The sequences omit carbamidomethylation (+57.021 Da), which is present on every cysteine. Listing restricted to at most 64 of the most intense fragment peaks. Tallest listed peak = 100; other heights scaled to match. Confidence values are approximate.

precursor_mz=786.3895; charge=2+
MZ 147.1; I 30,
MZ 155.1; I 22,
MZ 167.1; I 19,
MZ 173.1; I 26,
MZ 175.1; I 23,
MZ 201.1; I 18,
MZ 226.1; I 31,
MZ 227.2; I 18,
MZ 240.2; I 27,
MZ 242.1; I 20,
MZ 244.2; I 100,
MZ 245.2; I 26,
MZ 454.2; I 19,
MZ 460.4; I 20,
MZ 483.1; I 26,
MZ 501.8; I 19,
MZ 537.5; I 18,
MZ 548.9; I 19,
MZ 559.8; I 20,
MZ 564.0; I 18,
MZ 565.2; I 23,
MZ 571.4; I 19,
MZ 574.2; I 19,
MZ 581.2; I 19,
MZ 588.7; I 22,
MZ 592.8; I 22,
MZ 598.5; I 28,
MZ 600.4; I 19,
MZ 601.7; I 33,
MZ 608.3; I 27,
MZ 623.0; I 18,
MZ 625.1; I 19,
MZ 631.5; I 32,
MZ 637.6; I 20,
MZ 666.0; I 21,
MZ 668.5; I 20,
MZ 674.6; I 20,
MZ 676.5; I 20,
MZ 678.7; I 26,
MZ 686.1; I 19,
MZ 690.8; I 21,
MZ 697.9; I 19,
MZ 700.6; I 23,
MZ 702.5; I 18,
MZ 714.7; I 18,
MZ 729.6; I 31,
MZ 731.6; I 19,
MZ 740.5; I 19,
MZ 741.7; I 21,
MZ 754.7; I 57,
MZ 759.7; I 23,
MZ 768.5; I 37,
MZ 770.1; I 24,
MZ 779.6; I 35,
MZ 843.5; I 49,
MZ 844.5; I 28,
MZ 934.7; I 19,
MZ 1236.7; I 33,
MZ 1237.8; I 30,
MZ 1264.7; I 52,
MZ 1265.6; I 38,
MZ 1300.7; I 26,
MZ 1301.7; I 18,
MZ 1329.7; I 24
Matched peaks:
ion	m/z
y1	147.1
y2-H2O	226.1
y2	244.2
y4	460.4
b6	714.7
y7	729.6
b7	843.5
b7 M+1	844.5
Potential peptides: {"M[Oxidation]LREPAEPTASEPK": 0.90}
Modifications: oxidation on M1
Theoretical neutral mass: 1570.7661 Da
Bond coverage: 5 of 13
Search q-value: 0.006
Protein match: PDZ and LIM domain protein 4 (Pdlim4, P70271)
Residues: 193-206
Organism: Mus musculus
Precursor neutral mass: 1570.764 Da

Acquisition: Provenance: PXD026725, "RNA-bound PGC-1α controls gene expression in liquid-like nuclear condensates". The origin of the sample is Mus musculus. The study asks how the C-terminal domain of the transcriptional coactivator PGC-1α binds RNA and assembles protein complexes in muscle cells. Recombinant His-tagged PGC-1α CTD was used to pull down interacting proteins from C2C12 myotube nuclear extracts, with or without RNase treatment, against no-bait controls; TMT proteomics was also performed. Proteins were subjected to digestion with trypsin. Fragments were measured at unit resolution, so match them within 0.5 m/z.